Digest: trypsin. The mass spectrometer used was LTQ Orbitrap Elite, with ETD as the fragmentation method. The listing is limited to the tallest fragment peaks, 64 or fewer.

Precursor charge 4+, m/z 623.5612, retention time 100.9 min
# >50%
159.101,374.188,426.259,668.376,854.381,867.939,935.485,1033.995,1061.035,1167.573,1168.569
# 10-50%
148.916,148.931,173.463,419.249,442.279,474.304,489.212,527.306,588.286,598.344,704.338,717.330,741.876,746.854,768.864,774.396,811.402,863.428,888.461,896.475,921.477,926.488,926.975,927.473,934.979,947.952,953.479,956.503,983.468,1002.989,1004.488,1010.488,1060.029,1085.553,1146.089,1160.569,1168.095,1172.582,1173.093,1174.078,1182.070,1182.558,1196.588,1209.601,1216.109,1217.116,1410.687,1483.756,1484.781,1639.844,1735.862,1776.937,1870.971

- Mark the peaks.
  442.279 -> y4+, 774.396 -> y7+ +C(cam)AT, 159.101 -> z1+ +R, 426.259 -> z4+ +GPL, 527.306 -> z5+ +T, 598.344 -> z6+ +A, 956.503 -> z9+ +VVC(cam), 1085.553 -> z10+ +E, 1172.582 -> z11+ +S, 741.876 -> z14++ +NPV, 888.461 -> z16++ +HR, 1060.029 -> z19++ +DVE, 374.188 -> c4+, 489.212 -> c5+ +D, 588.286 -> c6+ +V, 717.330 -> c7+ +E, 854.381 -> c8+ +H, 1010.488 -> c9+ +R, 704.338 -> c13++, 768.864 -> c14++ +E, 867.939 -> c16++ +VV, 947.952 -> c17++ +C(cam), 983.468 -> c18++ +A, 1033.995 -> c19++ +T, 1167.573 -> c22++ +GPL, 1483.756 -> z14+H+

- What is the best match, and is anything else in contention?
  MAPGDVEHRNPVSEVVC(cam)ATGPLR
Assignment confidence: 99%
Other contenders: none in contention